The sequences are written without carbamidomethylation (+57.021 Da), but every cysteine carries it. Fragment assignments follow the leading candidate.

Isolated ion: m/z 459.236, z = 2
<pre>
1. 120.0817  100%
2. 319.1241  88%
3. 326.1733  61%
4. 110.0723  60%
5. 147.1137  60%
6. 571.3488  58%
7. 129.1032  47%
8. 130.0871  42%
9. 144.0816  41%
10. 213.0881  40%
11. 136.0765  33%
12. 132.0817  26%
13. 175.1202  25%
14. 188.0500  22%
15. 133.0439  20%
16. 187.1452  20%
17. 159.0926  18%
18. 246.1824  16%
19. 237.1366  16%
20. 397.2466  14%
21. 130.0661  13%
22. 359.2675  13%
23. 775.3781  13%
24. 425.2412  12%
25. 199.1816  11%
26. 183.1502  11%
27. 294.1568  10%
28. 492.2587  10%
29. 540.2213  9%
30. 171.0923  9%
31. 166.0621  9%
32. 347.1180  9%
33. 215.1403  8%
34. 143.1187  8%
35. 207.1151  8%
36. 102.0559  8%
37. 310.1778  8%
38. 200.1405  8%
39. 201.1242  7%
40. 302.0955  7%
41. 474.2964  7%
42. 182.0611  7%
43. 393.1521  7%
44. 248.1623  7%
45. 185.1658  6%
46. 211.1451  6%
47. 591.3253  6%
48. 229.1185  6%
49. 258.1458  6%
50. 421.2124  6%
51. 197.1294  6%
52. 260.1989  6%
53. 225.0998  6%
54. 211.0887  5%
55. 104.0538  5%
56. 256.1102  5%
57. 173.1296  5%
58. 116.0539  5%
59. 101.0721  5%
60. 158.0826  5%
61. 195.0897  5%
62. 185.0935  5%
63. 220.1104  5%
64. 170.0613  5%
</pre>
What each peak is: y1-H2O (129.1032); y1-NH3 (130.0871); a1 (133.0439); y1 (147.1137); immonium W (159.0926); y2 (246.1824); a2 (319.1241); int PDL (326.1733); b2 (347.1180); y3 (359.2675); int PDLV (425.2412); y4 (474.2964); y5 (571.3488)
Proposed peptide: CWPDLVK (confidence 90%)
Molecular formula: C42H64N10O11S
Theoretical neutral mass: 916.4477 Da
Explained intensity: 40%
Backbone bonds with an ion: 5 of 6
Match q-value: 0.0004
Observed mass: 916.457 Da
Order not fixed by the main ion series: C1-W2

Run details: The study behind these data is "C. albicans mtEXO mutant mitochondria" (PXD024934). The sample was prepared from Candida albicans. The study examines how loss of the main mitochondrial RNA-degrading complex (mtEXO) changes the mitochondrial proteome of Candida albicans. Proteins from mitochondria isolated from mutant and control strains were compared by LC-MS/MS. Experimental condition: material: isolated mitochondria; extract: FASP trypsin digest. The sample was digested using trypsin. Run on LTQ Orbitrap Elite, fragmented with HCD.